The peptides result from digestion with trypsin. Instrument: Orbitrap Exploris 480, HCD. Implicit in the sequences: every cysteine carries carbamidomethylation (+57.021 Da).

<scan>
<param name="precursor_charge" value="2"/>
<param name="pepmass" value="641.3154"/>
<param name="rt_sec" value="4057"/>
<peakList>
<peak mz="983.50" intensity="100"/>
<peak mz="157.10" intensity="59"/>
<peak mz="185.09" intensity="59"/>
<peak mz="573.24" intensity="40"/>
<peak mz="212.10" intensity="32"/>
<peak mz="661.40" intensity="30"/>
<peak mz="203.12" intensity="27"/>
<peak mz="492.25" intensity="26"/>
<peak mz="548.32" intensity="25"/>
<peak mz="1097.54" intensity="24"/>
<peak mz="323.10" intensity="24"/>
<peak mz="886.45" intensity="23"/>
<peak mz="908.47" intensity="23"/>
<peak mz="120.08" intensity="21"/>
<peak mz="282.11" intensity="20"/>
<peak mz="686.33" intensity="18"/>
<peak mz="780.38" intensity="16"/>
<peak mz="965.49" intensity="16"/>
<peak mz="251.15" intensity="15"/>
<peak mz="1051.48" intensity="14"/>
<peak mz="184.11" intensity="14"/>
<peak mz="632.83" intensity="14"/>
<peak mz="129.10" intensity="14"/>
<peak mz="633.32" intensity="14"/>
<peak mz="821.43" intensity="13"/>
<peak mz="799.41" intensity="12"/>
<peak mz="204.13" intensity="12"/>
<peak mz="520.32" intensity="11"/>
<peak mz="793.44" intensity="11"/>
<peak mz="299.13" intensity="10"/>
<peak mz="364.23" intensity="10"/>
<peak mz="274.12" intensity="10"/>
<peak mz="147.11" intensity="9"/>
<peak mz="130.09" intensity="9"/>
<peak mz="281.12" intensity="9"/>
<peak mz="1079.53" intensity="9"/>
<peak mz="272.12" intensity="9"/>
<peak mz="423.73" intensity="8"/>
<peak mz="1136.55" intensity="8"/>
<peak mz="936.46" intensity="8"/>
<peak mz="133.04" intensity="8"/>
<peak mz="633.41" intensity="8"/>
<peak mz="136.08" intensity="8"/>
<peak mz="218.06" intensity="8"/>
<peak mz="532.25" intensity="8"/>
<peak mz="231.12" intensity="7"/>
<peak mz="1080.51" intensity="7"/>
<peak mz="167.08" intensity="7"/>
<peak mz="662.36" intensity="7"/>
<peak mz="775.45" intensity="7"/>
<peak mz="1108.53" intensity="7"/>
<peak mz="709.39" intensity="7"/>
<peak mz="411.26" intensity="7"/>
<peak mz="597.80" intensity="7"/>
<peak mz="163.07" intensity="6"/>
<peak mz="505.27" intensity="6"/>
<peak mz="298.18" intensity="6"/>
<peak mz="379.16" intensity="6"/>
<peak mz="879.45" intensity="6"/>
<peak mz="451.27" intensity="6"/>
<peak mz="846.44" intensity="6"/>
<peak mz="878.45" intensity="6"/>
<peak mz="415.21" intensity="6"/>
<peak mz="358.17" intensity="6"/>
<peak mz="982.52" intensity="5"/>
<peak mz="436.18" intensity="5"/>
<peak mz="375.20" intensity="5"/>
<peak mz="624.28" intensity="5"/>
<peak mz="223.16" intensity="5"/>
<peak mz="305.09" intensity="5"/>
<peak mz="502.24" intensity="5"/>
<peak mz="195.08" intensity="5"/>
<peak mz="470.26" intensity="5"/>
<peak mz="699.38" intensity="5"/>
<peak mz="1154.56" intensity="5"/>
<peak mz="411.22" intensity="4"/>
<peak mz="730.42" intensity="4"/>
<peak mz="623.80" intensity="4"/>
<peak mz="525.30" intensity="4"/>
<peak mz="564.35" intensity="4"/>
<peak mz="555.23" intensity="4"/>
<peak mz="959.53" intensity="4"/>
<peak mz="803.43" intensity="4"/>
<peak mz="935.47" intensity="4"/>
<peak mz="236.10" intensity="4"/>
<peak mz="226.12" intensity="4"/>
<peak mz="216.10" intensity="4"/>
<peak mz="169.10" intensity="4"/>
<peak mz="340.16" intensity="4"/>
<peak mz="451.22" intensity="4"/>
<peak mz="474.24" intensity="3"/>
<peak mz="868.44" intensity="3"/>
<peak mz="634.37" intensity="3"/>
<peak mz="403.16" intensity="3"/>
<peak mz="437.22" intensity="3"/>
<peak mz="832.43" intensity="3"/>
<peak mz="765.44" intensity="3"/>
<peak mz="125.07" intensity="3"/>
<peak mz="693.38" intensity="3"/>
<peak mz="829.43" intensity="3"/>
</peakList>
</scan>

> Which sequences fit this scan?
1. SPNPSLLHLCGS, confident

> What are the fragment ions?
133.04 → C(cam) immonium
157.10 → a2
163.07 → y2
167.08 → b2-H2O
184.11 → internal PN-CO
185.09 → b2
212.10 → internal PN
218.06 → internal CG
223.16 → internal LH-CO
251.15 → internal LH
274.12 → internal LC
281.12 → b3-H2O
282.11 → b3-NH3
298.18 → internal PSL
299.13 → b3
305.09 → y3-H2O
323.10 → y3
364.23 → internal LLH
379.16 → b4-NH3
411.26 → internal PSLL
415.21 → b8-NH3 2+
423.73 → b8 2+
436.18 → y4
451.27 → internal SLLH
492.25 → y9 2+
548.32 → internal PSLLH
555.23 → y5-H2O
573.24 → y5
597.80 → y11 2+
661.40 → internal PSLLHL
686.33 → y6
709.39 → b7
799.41 → y7
829.43 → b8-NH3
846.44 → b8
868.44 → y8-H2O
886.45 → y8
959.53 → b9
965.49 → y9-H2O
983.50 → y9
1079.53 → y10-H2O
1080.51 → y10-NH3
1097.54 → y10

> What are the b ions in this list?
b2, b3, b7, b8 and b9.

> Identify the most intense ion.
m/z: 983.50 | Ion: y9 | Description: the last 9 residues (PSLLHLCGS), charge 1+